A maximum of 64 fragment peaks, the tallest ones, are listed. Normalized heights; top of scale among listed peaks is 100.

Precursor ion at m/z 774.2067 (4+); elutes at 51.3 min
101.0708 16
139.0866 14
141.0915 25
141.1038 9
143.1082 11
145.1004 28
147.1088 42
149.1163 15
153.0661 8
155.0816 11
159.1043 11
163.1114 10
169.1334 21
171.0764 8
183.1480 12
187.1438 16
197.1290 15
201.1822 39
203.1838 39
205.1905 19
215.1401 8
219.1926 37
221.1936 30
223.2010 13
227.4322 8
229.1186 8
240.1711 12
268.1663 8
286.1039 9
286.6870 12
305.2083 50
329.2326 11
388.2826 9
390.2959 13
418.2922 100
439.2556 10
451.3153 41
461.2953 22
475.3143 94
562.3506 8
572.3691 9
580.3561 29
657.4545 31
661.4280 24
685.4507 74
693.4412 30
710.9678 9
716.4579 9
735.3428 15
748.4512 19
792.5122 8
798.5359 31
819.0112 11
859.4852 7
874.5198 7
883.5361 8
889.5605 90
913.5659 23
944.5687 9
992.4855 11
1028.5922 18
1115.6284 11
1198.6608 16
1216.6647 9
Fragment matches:
101.07	Q immonium
155.08	internal GP
169.13	internal PV-CO
187.14	internal TL-CO
197.13	internal PV
215.14	internal TL
229.12	internal LD
268.17	internal GPI
305.21	intact tag
390.30	a1
418.29	b1
439.26	internal PILD
451.32	y1
475.31	b2
562.35	y2-H2O
572.37	b3
580.36	y2
657.45	a4
661.43	y6++
685.45	b4
693.44	y3
710.97	y7++
748.45	internal SEVK[+304.2054]
792.51	y4
798.54	b5
819.01	y9++
874.52	y10-NH3++
889.56	y5
913.57	b6
1028.59	b7
1115.63	b8
1198.66	b9-H2O
1216.66	b9
Peptide call: [+304.2054]-IGPILDN[+0.9840]STLQSEVK[+304.2054]PVLEK[+304.2054], firm
Chemical formula: C118[13C]21H237N32[15N]3O42 | Explained intensity: 63% | Bonds covered: 17 of 19 | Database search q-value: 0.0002 | Source protein: Protein phosphatase 2 scaffold subunit Aalpha (PPP2R1A, A0A8C2R6Y7) | Residues: 547-566 | Organism: Capra hircus | Residues the ladder does not order: L10-Q11, S12-E13

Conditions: Material from Capra hircus was analysed. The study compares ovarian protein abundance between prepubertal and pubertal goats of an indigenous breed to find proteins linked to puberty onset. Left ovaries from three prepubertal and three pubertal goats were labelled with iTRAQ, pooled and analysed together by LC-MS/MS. Experimental condition: strain: Anhui white goat; material: ovary; itraq mix: prepubertal and pubertal ovaries. Cleavage enzyme: trypsin. Which instrument? Q Exactive HF.